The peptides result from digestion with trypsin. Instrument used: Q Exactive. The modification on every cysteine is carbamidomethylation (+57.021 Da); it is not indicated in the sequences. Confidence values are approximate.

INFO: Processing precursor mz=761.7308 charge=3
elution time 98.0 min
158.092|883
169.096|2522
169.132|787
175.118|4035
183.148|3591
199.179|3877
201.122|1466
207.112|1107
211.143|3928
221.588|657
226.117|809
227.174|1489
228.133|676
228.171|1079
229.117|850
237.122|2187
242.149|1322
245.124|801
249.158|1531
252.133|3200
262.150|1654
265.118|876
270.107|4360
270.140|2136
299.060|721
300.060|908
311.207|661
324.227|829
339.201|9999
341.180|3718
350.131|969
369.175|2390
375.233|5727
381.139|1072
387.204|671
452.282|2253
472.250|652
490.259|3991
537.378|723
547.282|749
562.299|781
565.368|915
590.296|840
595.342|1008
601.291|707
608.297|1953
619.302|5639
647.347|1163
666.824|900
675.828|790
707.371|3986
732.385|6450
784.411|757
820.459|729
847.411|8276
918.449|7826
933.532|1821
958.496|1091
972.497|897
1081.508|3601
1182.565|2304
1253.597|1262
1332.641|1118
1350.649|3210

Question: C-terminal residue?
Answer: Arginine, R.

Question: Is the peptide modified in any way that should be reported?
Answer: No, nothing to report.

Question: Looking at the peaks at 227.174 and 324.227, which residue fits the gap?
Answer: The difference is 97.053, which corresponds to proline (P), residue mass 97.053.

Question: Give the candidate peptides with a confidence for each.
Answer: LLPLQPGDVPATYADIEDLSR (confidence 0.99)

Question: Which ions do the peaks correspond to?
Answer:
158.09  y1-NH3
169.10  internal PA
175.12  y1
183.15  internal LP-CO
199.18  a2
201.12  internal LS
211.14  internal LP
226.12  internal QP
227.17  b2
229.12  internal DI
237.12  y4-NH3^2+
242.15  internal LQ
245.12  y2-NH3
262.15  y2
265.12  internal TY
270.11  internal PGD
324.23  b3
339.20  internal PLQ
350.13  internal YAD
369.18  internal PGDV
375.23  y3
452.28  internal LPLQ
472.25  y4-H2O
490.26  y4
565.37  b5
601.29  y5-H2O
608.30  internal PLQPGD
619.30  y5
666.82  y12-H2O^2+
675.83  y12^2+
732.39  y6
847.41  y7
918.45  y8
933.53  b9
1081.51  y9
1182.57  y10
1253.60  y11
1332.64  y12-H2O
1350.65  y12